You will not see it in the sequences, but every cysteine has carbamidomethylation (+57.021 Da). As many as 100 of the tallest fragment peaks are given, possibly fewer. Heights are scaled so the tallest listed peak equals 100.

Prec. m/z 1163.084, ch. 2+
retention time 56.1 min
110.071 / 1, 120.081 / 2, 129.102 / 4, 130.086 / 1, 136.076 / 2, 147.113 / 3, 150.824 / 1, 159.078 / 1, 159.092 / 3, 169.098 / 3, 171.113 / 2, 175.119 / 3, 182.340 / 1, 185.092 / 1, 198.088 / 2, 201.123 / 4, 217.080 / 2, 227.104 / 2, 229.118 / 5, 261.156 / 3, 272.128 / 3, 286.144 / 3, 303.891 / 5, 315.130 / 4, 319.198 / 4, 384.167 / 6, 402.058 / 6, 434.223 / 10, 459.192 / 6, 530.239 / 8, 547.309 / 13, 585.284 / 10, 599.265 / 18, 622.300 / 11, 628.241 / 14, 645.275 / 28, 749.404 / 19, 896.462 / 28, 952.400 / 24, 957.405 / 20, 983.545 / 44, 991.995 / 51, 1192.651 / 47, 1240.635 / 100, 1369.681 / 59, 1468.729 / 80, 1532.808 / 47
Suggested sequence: WGSAGADIVVESTGVFTTLDTAK
How sure: confident
Molecular formula: C103H161N25O36
Theoretical neutral mass: 2324.1536 Da
Intensity explained: 54%
Backbone bonds with an ion: 12 of 22
Stretches of unproven order: W1-G5, I8-V9, S12-V15, T21-A22
Ions assigned:
| m/z | ion |
|---|---|
| 1240.64 | y12 |
| 1468.73 | y14 |
| 1369.68 | y13 |
| 896.46 | y8 |
| 645.28 | b7 |
| 749.40 | y7 |
| 547.31 | y5 |
| 434.22 | y4 |
| 530.24 | b6 |
| 384.17 | b4-H2O |
| 459.19 | b5 |
| 229.12 | internal DI |
| 201.12 | y2-NH3 |
| 315.13 | internal AGAD |
| 129.10 | y1-H2O |
| 319.20 | y3 |
| 159.09 | Imm-W |
| 147.11 | y1 |
| 217.08 | internal ES |
| 120.08 | Imm-F |
| 159.08 | internal SA |
| 130.09 | y1-NH3 |

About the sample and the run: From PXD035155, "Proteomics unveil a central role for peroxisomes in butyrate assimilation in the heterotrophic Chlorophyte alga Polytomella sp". This one is from Polytomella sp. SAG 198.80. Sample conditions: strain: SAG 198.80; material: cells; medium: HBP medium with butyrate (1 gC/L); time: exponential growth phase. For digestion, trypsin was used. The instrument in this experiment was Q Exactive HF.